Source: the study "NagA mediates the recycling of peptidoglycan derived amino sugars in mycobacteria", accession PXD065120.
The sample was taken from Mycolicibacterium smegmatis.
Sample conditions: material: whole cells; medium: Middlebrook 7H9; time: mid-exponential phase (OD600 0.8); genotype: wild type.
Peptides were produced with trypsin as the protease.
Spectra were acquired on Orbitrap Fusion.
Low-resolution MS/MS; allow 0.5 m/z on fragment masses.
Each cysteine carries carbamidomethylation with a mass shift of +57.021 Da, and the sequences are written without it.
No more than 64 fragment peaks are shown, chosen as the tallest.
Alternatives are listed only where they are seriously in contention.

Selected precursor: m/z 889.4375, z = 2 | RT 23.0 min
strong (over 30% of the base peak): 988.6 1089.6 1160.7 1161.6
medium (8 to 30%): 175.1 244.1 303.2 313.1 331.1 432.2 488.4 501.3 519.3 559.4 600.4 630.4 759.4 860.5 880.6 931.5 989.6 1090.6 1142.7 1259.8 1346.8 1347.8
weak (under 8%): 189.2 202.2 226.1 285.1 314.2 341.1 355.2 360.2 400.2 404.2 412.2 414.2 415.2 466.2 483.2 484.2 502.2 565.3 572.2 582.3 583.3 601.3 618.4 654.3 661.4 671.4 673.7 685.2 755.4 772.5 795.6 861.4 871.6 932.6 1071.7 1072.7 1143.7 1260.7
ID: TSNESVATGATEAAGAGKR (0.99)
Calculated mass: 1776.8602 Da | Precursor mass error: +0.1 ppm | Matched intensity: 78% | Backbone bonds with an ion: 15 of 18 | From protein: Phosphoribosyl isomerase A (priA, I7G8S0) | Neutral mass: 1776.860 Da | Stretches of unproven order: T1-S2, G15-A16, G17-K18
Peaks accounted for: 175.1 [y1], 360.2 [y3], 488.4 [y5], 559.4 [y6], 630.4 [y7], 759.4 [y8], 860.5 [y9], 931.5 [y10], 988.6 [y11], 1089.6 [y12], 1160.7 [y13], 1259.8 [y14], 1346.8 [y15], 795.6 [y17(2+)], 189.2 [b2], 303.2 [b3], 432.2 [b4], 519.3 [b5], 618.4 [b6], 1071.7 [y12-18], 1142.7 [y13-18], 285.1 [b3-18], 414.2 [b4-18], 415.2 [b4-17], 501.3 [b5-18], 600.4 [b6-18], 671.4 [b7-18], 772.5 [b8-18], 404.2 [a4], 661.4 [a7], 880.6 [prec-18(2+)], 861.4 [y9+i], 932.6 [y10+i], 989.6 [y11+i], 1090.6 [y12+i], 1161.6 [y13+i], 1260.7 [y14+i], 1347.8 [y15+i]